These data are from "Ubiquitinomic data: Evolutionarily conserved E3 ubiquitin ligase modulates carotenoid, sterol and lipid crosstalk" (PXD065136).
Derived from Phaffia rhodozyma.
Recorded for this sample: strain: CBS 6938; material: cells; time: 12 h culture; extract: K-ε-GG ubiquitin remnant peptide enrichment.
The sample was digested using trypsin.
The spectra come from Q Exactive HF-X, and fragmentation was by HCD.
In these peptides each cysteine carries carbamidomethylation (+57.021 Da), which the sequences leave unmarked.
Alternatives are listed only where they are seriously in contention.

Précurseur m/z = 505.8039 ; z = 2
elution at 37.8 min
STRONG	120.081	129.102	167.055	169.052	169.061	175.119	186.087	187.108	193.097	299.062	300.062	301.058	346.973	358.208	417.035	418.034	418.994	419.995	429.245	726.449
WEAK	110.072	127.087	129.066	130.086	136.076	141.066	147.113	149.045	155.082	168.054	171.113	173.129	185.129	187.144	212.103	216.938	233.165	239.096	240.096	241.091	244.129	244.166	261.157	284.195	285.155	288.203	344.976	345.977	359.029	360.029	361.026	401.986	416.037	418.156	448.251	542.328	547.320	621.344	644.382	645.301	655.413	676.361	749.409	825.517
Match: GQVALIAPNK (99%)
Calculated mass: 1009.5920 Da
Matched intensity: 25%
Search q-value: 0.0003
Residues the ladder does not order: G1-Q2
Matched peaks:
129.102: y(1)-H2O
130.086: y(1)-NH3
147.113: y(1)
169.061: b(2)-NH3
186.087: b(2)
244.129: y(2)-NH3
261.157: y(2)
284.195: internal VAL
285.155: b(3)
358.208: y(3)
429.245: y(4)
542.328: y(5)
655.413: y(6)
726.449: y(7)
825.517: y(8)